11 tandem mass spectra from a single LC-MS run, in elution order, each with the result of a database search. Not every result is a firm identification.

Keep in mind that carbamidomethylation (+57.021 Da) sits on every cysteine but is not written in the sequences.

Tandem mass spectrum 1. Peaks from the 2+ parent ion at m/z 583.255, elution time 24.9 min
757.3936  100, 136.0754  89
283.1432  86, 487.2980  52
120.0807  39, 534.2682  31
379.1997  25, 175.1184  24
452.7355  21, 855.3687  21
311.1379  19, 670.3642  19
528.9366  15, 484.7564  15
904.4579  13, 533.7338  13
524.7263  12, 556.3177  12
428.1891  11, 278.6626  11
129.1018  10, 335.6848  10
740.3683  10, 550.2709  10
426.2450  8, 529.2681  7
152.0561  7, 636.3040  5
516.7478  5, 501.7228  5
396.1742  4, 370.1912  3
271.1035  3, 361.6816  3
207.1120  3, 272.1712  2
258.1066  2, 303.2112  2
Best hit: YFSNS(ph)PSKR, probability 0.99
Elemental formula: C48H73N14O18P
Calculated mass: 1164.4965 Da
Share of listed intensity explained: 81%
Backbone bonds with an ion: 5 of 8
Species: Homo sapiens
Order taken from the database: S3-S5, P6-S7
Marked peaks: 175.1184 y1 +R, 303.2112 y2 +K, 487.2980 y4 +PS, 855.3687 y7 +SNS(ph), 428.1891 y7(2+), 501.7228 y8(2+) +F, 311.1379 b2 +YF, 556.3177 y5-H3PO4, 278.6626 y5-H3PO4(2+), 670.3642 y6-H3PO4, 335.6848 y6-H3PO4(2+), 757.3936 y7-H3PO4, 379.1997 y7-H3PO4(2+), 904.4579 y8-H3PO4, 452.7355 y8-H3PO4(2+), 283.1432 a2, 534.2682 p-H3PO4(2+), 120.0807 immonium F, 136.0754 immonium Y

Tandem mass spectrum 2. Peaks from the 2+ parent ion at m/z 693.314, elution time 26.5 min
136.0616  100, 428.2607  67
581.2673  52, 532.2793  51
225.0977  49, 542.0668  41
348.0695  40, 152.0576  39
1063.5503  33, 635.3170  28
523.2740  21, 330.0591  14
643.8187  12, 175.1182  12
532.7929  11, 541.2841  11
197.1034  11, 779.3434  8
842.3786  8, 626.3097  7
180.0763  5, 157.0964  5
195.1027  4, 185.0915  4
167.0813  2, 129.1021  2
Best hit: HSPPSTPSS(ph)PGVR, probability 0.75; or HSPPSTPS(ph)SPGVR, probability 0.05
Marked peaks, assuming the first: 175.1182 y1 +R, 428.2607 y4 +PGV, 779.3434 y7 +PSS(ph), 581.2673 y11(2+), 225.0977 b2 +HS, 1063.5503 y11-H3PO4, 532.2793 y11-H3PO4(2+), 197.1034 a2, 129.1021 internal GV-CO, 157.0964 internal GV, 167.0813 internal SP-H2O, 185.0915 internal SP

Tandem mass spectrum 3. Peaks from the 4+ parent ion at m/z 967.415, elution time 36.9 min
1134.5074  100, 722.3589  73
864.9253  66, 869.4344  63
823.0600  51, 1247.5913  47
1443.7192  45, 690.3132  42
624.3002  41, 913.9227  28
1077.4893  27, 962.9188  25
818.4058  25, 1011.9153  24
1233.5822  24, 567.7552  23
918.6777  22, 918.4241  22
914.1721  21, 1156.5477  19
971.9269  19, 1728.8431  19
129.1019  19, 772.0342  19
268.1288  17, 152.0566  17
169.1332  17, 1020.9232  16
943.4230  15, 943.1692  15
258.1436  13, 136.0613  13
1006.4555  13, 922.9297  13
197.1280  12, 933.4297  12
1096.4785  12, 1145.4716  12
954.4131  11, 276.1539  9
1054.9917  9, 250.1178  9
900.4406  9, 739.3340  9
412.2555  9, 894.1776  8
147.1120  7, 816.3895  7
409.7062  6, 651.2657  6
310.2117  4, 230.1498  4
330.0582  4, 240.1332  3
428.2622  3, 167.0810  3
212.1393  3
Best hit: KTS(ph)IKSHM(ox)SGS(ph)PGPGGS(ph)NTAPSTPVIGGSDKPGMEEK, probability 0.25; or KTS(ph)IKS(ph)HM(ox)SGS(ph)PGPGGSNTAPSTPVIGGSDKPGMEEK, probability 0.10; or KTSIKS(ph)HM(ox)SGS(ph)PGPGGS(ph)NTAPSTPVIGGSDKPGMEEK, probability 0.10; or KTS(ph)IKSHM(ox)S(ph)GS(ph)PGPGGSNTAPSTPVIGGSDKPGMEEK, probability 0.10
Marked peaks, assuming the first: 147.1120 y1 +K, 276.1539 y2 +E, 690.3132 y6, 818.4058 y7 +K, 409.7062 y7(2+), 933.4297 y8 +D, 1077.4893 y10 +GS, 1134.5074 y11 +G, 567.7552 y11(2+), 1247.5913 y12 +I, 624.3002 y12(2+), 1443.7192 y14 +PV, 722.3589 y14(2+), 816.3895 y16(2+) +ST, 1728.8431 y17 +P, 864.9253 y17(2+), 900.4406 y18(2+) +A, 230.1498 b2 +KT, 1096.4785 b9, 129.1019 y1-H2O, 258.1436 y2-H2O, 212.1393 b2-H2O, 412.2555 b4-H3PO4, 1020.9232 b20-H3PO4(2+), 962.9188 p-H2O(4+), 169.1332 internal PV-CO, 197.1280 internal PV, 310.2117 internal PVI

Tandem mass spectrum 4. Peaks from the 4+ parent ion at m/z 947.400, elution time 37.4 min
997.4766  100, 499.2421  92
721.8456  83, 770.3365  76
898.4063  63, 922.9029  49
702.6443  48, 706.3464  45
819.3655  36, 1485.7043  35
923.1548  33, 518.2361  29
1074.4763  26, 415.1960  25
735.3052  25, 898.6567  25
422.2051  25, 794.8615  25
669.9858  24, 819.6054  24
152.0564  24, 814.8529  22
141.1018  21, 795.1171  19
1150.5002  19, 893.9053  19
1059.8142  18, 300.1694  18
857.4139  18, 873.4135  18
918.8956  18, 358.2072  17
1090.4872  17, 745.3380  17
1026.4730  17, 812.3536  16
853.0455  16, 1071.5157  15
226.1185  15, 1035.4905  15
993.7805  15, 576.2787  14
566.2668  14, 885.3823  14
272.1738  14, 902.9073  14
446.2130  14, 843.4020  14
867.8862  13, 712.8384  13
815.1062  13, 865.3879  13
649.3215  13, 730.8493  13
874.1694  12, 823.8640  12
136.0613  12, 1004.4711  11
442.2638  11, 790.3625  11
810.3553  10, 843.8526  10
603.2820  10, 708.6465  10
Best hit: IWDPTPSHTPAGAAT(ph)PGRGDT(ph)PGHAT(ph)PGHGGATSSAR, probability 0.50; or IWDPTPSHT(ph)PAGAATPGRGDT(ph)PGHAT(ph)PGHGGATSSAR, probability 0.15; or IWDPT(ph)PSHTPAGAATPGRGDT(ph)PGHAT(ph)PGHGGATSSAR, probability 0.10; or IWDPTPS(ph)HTPAGAATPGRGDT(ph)PGHAT(ph)PGHGGATSSAR, probability 0.05
Species: Homo sapiens
Marked peaks, assuming the first: 649.3215 y7, 706.3464 y8 +G, 843.4020 y9 +H, 422.2051 y9(2+), 997.4766 y11 +PG, 499.2421 y11(2+), 735.3052 y22(3+), 843.8526 y34(4+), 300.1694 b2 +IW, 415.1960 b3 +D, 1035.4905 b9, 576.2787 y13-H3PO4(2+), 721.8456 y16-H3PO4(2+), 812.3536 y17-H3PO4(2+), 1485.7043 b15-H3PO4, 272.1738 a2, 922.9029 p-H3PO4(4+), 226.1185 internal PAG, 923.1548 p-H3PO4(4+)+i

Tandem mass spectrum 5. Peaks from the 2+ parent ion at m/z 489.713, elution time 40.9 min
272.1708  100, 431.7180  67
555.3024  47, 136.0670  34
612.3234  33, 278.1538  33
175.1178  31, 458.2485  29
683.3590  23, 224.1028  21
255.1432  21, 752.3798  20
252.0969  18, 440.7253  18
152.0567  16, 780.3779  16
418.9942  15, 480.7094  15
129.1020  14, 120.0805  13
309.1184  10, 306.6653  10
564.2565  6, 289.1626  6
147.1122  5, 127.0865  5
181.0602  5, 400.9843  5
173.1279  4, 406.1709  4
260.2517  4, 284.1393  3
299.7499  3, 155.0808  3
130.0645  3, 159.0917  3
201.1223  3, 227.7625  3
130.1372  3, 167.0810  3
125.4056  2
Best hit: QS(ph)AGPWPR, probability 0.99
Elemental formula: C40H60N13O14P
Calculated mass: 977.4120 Da
Share of listed intensity explained: 58%
Backbone bonds with an ion: 6 of 7
Species: Homo sapiens
Order taken from the database: Q1-S2
Marked peaks: 175.1178 y1 +R, 272.1708 y2 +P, 458.2485 y3 +W, 555.3024 y4 +P, 278.1538 y4(2+), 612.3234 y5 +G, 306.6653 y5(2+), 683.3590 y6 +A, 255.1432 y2-NH3, 752.3798 y7-H3PO4, 440.7253 p-H3PO4(2+), 480.7094 p-H2O(2+), 127.0865 internal GP-CO, 155.0808 internal GP, 284.1393 internal PW, 159.0917 immonium W

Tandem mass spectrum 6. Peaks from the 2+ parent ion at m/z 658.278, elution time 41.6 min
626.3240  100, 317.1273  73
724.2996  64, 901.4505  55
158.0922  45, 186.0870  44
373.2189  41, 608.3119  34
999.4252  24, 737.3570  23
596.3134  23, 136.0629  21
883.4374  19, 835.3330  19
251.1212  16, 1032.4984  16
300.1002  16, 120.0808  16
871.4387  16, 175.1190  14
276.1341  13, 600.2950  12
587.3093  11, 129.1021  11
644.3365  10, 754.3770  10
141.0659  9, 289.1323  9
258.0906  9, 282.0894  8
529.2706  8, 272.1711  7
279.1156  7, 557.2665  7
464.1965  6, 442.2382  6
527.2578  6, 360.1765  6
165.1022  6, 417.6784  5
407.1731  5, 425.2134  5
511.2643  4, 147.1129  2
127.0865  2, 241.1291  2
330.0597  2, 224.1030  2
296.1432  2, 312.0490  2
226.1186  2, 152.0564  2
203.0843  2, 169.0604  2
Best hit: NAMFQPSS(ph)PTR, probability 0.95
Elemental formula: C52H83N16O20PS
Calculated mass: 1314.5428 Da
Share of listed intensity explained: 70%
Backbone bonds with an ion: 6 of 10
Species: Homo sapiens
Order taken from the database: N1-A2, P6-S8, P9-T10
Marked peaks: 175.1190 y1 +R, 373.2189 y3 +PT, 724.2996 y6 +PSS(ph), 999.4252 y8 +FQ, 186.0870 b2 +NA, 317.1273 b3 +M, 464.1965 b4 +F, 442.2382 y4-H3PO4, 529.2706 y5-H3PO4, 626.3240 y6-H3PO4, 754.3770 y7-H3PO4, 835.3330 y7-NH3, 417.6784 y7-H2O(2+), 901.4505 y8-H3PO4, 1032.4984 y9-H3PO4, 169.0604 b2-NH3, 300.1002 b3-NH3, 158.0922 a2, 289.1323 a3, 203.0843 internal AM, 226.1186 internal QP, 251.1212 internal MF-CO, 276.1341 internal FQ, 279.1156 internal MF, 407.1731 internal MFQ, 120.0808 immonium F

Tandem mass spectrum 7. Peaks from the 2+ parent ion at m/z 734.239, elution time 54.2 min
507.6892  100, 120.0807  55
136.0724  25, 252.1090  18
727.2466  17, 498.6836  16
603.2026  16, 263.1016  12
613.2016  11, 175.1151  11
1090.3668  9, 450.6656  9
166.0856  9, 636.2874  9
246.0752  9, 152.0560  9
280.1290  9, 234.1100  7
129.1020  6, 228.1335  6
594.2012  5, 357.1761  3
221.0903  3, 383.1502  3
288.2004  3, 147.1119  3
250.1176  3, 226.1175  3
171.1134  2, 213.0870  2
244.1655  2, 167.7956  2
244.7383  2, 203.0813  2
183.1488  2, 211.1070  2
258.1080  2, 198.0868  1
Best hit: GGHMDDGGYS(ph)MNF, probability 0.95
Elemental formula: C57H79N16O24PS2
Calculated mass: 1466.4632 Da
Share of listed intensity explained: 35%
Backbone bonds with an ion: 6 of 12
Order taken from the database: G1-H3, Y9-M11
Marked peaks: 166.0856 y1 +F, 280.1290 y2 +N, 252.1090 b3 +GGH, 383.1502 b4 +M, 613.2016 b6 +DD, 727.2466 b8 +GG, 263.1016 y2-NH3, 1090.3668 b11-H3PO4, 120.0807 immonium F

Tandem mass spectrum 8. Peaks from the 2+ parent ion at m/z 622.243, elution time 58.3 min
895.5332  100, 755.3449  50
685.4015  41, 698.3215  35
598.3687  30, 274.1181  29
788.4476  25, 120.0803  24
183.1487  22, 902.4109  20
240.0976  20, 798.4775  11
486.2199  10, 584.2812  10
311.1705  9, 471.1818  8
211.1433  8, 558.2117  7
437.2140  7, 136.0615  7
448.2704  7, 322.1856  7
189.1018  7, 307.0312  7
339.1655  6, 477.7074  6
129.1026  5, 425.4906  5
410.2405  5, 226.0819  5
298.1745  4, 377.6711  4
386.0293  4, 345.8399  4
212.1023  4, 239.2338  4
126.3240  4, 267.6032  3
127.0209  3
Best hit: SSS(ph)FGNFDRF, probability 0.55; or SS(ph)SFGNFDRF, probability 0.25; or S(ph)SSFGNFDRF, probability 0.20
Species: Homo sapiens
Marked peaks, assuming the first: 322.1856 y2 +RF, 437.2140 y3 +D, 584.2812 y4 +F, 698.3215 y5 +N, 755.3449 y6 +G, 902.4109 y7 +F, 486.2199 y8-H3PO4(2+), 120.0803 immonium F

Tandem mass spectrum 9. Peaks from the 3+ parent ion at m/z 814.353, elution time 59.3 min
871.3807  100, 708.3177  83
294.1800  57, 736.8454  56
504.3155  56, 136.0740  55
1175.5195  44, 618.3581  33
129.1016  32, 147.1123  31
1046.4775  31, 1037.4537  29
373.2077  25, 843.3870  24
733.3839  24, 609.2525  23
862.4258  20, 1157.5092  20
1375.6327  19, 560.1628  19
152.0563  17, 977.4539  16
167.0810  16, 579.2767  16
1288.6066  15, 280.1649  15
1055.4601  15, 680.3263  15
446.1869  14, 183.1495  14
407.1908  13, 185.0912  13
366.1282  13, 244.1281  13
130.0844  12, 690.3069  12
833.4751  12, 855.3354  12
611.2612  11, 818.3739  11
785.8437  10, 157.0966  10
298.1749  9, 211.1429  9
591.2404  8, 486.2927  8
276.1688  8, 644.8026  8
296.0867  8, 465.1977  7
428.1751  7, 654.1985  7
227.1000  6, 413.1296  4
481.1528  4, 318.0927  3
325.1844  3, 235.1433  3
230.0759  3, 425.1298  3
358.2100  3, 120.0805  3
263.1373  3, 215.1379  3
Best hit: KDSDYVYPSLES(ph)DEDNPIFK, probability 0.99
Elemental formula: C105H154N23O42P
Calculated mass: 2440.0359 Da
Share of listed intensity explained: 84%
Backbone bonds with an ion: 13 of 19
Species: Homo sapiens
Order taken from the database: K1-D2, S3-D4, P8-S9, L10-S12, P17-I18
Marked peaks: 147.1123 y1 +K, 294.1800 y2 +F, 504.3155 y4 +PI, 618.3581 y5 +N, 733.3839 y6 +D, 862.4258 y7 +E, 977.4539 y8 +D, 244.1281 b2 +KD, 446.1869 b4 +SD, 609.2525 b5 +Y, 708.3177 b6 +V, 871.3807 b7 +Y, 1055.4601 b9 +PS, 129.1016 y1-H2O, 130.0844 y1-NH3, 276.1688 y2-H2O, 1046.4775 y9-H3PO4, 1175.5195 y10-H3PO4, 1288.6066 y11-H3PO4, 644.8026 y11-H3PO4(2+), 1375.6327 y12-H3PO4, 736.8454 y13-H3PO4(2+), 818.3739 y14-H3PO4(2+), 227.1000 b2-NH3, 428.1751 b4-H2O, 591.2404 b5-H2O, 690.3069 b6-H2O, 1037.4537 b9-H2O, 680.3263 a6, 843.3870 a7, 157.0966 internal PS-CO, 167.0810 internal PS-H2O, 183.1495 internal PI-CO, 185.0912 internal PS, 211.1429 internal PI, 230.0759 internal DN, 235.1433 internal YV-CO, 263.1373 internal YV, 280.1649 internal PSL-H2O, 298.1749 internal PSL, 318.0927 internal DSD, 325.1844 internal NPI, 358.2100 internal PIF, 366.1282 internal SDY, 465.1977 internal SDYV, 481.1528 internal DSDY, 120.0805 immonium F, 136.0740 immonium Y

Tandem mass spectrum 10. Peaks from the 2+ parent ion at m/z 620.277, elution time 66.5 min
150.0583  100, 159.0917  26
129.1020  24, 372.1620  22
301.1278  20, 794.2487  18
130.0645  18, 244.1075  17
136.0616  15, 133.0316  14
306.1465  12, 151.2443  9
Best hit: KEGPVAS(ph)PPFM, probability 0.55
Marked peaks: 150.0583 y1 +M

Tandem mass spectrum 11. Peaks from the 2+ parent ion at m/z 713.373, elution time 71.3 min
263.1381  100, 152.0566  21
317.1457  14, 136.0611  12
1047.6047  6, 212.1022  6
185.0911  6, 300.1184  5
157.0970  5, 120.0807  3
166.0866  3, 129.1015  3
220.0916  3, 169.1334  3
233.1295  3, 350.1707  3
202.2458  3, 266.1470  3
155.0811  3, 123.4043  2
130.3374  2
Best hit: KLLLGS(ph)PSSLSPF, probability 0.40; or KLLLGSPS(ph)SLSPF, probability 0.10; or KLLLGSPSS(ph)LSPF, probability 0.10
Marked peaks, assuming the first: 166.0866 y1 +F, 263.1381 y2 +P, 350.1707 y3 +S, 157.0970 internal PS-CO, 185.0911 internal PS, 120.0807 immonium F

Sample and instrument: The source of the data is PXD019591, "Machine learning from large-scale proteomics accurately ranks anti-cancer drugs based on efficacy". Sample organism: Homo sapiens. Sample details: material: cancer cell line. Digestion enzyme: trypsin. Analysis was carried out on Q Exactive Plus.